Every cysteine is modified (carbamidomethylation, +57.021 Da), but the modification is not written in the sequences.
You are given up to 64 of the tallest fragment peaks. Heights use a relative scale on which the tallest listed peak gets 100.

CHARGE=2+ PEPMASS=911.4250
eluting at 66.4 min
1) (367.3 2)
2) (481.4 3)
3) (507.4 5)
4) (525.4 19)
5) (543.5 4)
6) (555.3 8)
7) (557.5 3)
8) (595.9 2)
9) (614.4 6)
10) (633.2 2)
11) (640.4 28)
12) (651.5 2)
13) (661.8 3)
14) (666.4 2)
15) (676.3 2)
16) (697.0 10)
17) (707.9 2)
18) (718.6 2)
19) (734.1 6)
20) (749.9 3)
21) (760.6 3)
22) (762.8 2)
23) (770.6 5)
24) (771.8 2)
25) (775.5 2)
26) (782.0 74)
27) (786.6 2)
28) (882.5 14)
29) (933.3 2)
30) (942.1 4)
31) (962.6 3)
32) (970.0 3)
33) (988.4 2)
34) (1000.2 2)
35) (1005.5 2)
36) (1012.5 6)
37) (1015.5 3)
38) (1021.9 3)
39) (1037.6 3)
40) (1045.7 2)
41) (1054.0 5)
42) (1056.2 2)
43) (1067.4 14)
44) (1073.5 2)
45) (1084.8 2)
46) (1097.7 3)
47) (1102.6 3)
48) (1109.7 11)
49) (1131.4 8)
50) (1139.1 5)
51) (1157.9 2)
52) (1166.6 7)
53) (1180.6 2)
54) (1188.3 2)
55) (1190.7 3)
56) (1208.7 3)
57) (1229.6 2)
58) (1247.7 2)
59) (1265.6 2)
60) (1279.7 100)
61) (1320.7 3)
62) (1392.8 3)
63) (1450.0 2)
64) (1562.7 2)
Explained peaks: y5 (557.5) | y6 +G (614.4) | y10 (1012.5) | y11 +P (1109.7) | y11^2 (555.3) | y12 +G (1166.6) | y13 +P[Oxidation] (1279.7) | y13^2 (640.4) | y14 +L (1392.8) | y14^2 (697.0) | y16 +P[Oxidation]G (1562.7) | y16^2 (782.0) | b6 (543.5) | b13 (1208.7) | b14 +G (1265.6) | y9-17 (882.5) | b6-18 (525.4) | b11-18 (962.6) | b13-18 (1190.7) | b14-18 (1247.7)
Candidates:
* TGTP[Oxidation]GLP[Oxidation]GPP[Oxidation]GPMGPP[Oxidation]GDR [65%]
Precursor neutral mass: 1820.835 Da

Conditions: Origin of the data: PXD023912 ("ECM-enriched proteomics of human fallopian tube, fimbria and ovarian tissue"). Organism: Homo sapiens. Conditions of this sample: material: ovary; clinical group: healthy; extract: ECM-enriched fraction. Proteolytic enzyme: trypsin. MS instrument: Q Exactive. Low-resolution MS/MS; allow 0.5 m/z on fragment masses.